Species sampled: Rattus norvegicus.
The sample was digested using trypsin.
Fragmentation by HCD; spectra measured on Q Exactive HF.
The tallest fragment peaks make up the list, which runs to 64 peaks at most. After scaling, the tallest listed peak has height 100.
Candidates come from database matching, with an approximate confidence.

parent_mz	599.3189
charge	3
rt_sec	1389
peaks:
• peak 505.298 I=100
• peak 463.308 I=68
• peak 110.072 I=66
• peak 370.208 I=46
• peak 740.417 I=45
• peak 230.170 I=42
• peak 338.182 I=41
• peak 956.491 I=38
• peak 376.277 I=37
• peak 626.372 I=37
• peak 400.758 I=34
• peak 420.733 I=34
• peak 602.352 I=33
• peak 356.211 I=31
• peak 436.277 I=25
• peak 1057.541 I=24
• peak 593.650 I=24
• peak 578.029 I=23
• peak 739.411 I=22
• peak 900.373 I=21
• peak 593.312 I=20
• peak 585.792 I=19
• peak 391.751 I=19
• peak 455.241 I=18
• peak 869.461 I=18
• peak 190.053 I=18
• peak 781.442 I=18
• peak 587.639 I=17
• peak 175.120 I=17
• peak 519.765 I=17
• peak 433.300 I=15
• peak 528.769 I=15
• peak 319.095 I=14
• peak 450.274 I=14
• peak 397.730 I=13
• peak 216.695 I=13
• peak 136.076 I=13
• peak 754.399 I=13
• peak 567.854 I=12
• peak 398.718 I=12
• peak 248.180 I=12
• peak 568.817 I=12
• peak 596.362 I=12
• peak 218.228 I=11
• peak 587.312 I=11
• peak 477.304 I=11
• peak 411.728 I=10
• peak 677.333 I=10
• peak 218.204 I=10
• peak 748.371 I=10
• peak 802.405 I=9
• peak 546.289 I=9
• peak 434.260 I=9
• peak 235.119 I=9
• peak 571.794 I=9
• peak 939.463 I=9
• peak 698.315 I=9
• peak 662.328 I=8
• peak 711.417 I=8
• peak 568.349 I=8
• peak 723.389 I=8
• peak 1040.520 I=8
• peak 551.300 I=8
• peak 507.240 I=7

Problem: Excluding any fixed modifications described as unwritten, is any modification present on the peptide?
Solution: Yes, it is modified: a TMT 6/10/11-plex tag on the N-terminus and a TMT 6/10/11-plex tag on K12.

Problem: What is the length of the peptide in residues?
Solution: Residues: 12.

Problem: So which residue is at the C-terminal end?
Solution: It is lysine (K).

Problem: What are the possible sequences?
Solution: (tmt)-FGAPHTSENYSK(tmt) [firm, 99%]

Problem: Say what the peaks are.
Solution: 505.298: b3, 463.308: y2, 110.072: imm(H), 370.208: b5++, 740.417: y4, 230.170: cleaved tag, 956.491: y6, 376.277: y1, 626.372: y3, 420.733: b6++, 602.352: b4, 1057.541: y7, 593.650: prec-H2O+++ isotope, 739.411: b5, 593.312: prec-H2O+++, 585.792: b9++, 455.241: b7-H2O++, 869.461: y5, 519.765: b8-H2O++, 528.769: b8++, 136.076: imm(Y), 477.304: a3, 411.728: b6-H2O++, 434.260: b2, 235.119: internal PH, 939.463: y6-NH3, 711.417: a5, 723.389: y4-NH3, 1040.520: y7-NH3

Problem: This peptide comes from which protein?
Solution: Protein phosphatase 6, regulatory subunit 2 (Ppp6r2, A0A0G2JV49), residues 657 to 668.